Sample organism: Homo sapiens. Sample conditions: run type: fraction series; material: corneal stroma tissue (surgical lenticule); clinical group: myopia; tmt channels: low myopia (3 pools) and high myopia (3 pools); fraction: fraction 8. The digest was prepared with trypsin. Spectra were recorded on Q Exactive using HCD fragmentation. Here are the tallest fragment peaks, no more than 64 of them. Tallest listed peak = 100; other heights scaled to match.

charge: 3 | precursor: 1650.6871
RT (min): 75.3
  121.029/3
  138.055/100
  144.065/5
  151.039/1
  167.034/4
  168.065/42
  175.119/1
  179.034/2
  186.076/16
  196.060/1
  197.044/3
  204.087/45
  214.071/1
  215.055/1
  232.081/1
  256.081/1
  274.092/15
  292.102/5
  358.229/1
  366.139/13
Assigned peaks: none made
Call: unknown
Measured neutral mass: 4949.039 Da